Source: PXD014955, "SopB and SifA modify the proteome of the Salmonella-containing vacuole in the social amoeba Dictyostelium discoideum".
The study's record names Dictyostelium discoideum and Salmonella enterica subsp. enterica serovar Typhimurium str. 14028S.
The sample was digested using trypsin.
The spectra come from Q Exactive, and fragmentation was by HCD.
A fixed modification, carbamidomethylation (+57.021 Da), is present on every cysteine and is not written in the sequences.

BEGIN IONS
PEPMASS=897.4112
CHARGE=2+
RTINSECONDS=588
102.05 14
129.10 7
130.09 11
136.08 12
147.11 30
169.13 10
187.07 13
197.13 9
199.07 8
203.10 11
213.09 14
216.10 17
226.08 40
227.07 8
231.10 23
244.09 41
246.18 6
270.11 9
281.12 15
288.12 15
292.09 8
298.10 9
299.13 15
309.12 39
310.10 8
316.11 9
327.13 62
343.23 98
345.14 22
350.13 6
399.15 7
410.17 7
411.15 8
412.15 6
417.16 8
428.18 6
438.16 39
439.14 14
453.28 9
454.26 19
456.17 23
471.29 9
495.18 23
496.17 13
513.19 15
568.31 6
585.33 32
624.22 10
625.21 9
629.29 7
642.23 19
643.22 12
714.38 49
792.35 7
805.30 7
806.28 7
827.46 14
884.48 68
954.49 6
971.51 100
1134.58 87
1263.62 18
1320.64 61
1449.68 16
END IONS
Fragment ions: 102.05 a1, 129.10 y1-H2O, 130.09 y1-NH3, 136.08 immonium Y, 147.11 y1, 169.13 PV-CO internal, 187.07 EG internal, 197.13 PV internal, 203.10 TE-CO internal, 213.09 TE-H2O internal, 216.10 a2, 226.08 b2-H2O, 227.07 b2-NH3, 231.10 TE internal, 244.09 b2, 246.18 y2, 270.11 TEG-H2O internal, 288.12 TEG internal, 298.10 EGE-H2O internal, 316.11 EGE internal, 327.13 b3-H2O, 343.23 y3, 345.14 b3, 350.13 GEY internal, 417.16 TEGE internal, 453.28 y4-H2O, 454.26 y4-NH3, 456.17 b4-H2O, 471.29 y4, 513.19 b5-H2O, 568.31 y5-NH3, 585.33 y5, 642.23 b6-H2O, 643.22 b6-NH3, 714.38 y6, 805.30 b7-H2O, 806.28 b7-NH3, 827.46 y7, 884.48 y8, 954.49 y9-NH3, 971.51 y9, 1134.58 y10, 1263.62 y11, 1320.64 y12, 1449.68 y13
Candidate: ENTEGEYSGIENQPVK (very high)
Mods: none
Molecular formula: C75H116N20O31
Mass error: -2.1 ppm
Share of listed intensity explained: 81%
Cleavages seen: 14 of 15
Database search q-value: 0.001
Protein: Isocitrate dehydrogenase [NAD] regulatory subunit A, mitochondrial (idhA, Q55BI2)
Residues: 133-148
Taxon: Dictyostelium discoideum
Precursor neutral mass: 1792.808 Da